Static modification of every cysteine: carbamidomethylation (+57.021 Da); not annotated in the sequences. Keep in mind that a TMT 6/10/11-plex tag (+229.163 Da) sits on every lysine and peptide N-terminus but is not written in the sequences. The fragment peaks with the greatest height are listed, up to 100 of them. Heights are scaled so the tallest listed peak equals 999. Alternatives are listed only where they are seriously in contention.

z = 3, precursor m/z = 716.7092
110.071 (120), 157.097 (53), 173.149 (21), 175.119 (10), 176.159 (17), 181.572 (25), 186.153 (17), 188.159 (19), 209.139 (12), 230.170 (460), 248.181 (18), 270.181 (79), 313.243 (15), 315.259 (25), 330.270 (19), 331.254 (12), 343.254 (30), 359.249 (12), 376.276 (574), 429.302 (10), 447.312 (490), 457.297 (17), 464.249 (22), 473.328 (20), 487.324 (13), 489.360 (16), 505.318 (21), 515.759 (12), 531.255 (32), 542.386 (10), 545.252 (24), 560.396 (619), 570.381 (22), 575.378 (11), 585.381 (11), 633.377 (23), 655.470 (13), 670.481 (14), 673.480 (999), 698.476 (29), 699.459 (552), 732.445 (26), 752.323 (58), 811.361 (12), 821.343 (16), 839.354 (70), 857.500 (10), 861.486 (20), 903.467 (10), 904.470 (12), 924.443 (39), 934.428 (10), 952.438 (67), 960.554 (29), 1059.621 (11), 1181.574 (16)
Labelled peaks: y1 +K (376.28), y2 +E (505.32), y3 +Q (633.38), y4 +V (732.45), y5 +E (861.49), y6 +V (960.55), y7 +V (1059.62), b4 (752.32), b5 +S (839.35), b6 +I (952.44), b7++ +H (545.25), y1-NH3 (359.25), b5-H2O (821.34), b6-H2O (934.43), a5 (811.36), a6 (924.44), imm. H (110.07), whole tag (230.17)
First choice: GCW(kyn)DSIHVVEVQEK [probable, 85%]
Chemical formula: C88[13C]8H152N22[15N]2O29S
Calculated monoisotopic mass: 2147.1087 Da
Mass error: -1.4 ppm
Matched intensity: 32%
Residues whose order the peaks leave open: G1-D4

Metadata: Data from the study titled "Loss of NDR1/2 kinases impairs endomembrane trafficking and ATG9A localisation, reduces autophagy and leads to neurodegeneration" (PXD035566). The sample was sourced from Mus musculus. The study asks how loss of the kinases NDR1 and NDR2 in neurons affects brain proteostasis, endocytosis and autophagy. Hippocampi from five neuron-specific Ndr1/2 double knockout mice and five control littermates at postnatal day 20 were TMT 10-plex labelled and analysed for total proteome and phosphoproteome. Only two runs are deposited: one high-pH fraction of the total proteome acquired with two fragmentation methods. Experimental condition: strain: C57BL/6J background; material: hippocampus; time: postnatal day 20; extract: total proteome (phospho-enrichment flow-through), high-pH reversed-phase fraction; tmt mix: 5 control and 5 Ndr1/2 double knockout hippocampi; fraction: high-pH fraction 4. Digestion of the proteins employed trypsin. Fragmentation: HCD; instrument: Orbitrap Eclipse.